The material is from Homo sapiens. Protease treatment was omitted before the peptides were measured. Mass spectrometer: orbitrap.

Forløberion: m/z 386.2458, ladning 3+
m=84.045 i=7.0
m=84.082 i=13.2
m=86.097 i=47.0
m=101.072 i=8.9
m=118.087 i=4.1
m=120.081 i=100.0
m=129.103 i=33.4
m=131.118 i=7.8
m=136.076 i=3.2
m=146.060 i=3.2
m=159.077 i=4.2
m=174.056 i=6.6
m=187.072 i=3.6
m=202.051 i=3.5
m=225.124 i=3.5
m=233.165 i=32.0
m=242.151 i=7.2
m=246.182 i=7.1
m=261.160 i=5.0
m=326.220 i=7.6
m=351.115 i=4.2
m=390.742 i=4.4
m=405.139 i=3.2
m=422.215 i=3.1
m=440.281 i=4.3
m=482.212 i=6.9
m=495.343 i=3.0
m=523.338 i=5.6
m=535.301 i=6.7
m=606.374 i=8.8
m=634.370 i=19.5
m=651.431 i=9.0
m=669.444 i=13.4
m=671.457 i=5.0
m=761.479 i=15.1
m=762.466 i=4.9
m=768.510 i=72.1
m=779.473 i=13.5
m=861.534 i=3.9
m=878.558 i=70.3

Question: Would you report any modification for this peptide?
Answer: No modifications to list.

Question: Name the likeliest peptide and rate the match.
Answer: FLQPGRLVKV, near certain, 99%

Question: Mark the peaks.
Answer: 84.045 [immonium Q-NH3] | 84.082 [immonium K-NH3] | 86.097 [immonium L/I] | 101.072 [immonium Q] | 118.087 [y1] | 120.081 [immonium F] | 233.165 [a2] | 242.151 [int LQ] | 246.182 [y2] | 261.160 [b2] | 523.338 [int PGRLV] | 651.431 [int PGRLVK] | 671.457 [y6] | 768.510 [y7]

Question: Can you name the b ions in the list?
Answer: b2.

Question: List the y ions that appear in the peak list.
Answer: y1, y2, y6 and y7.

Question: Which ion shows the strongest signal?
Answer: You are looking at immonium F at m/z 120.081, which corresponds to the immonium ion of phenylalanine.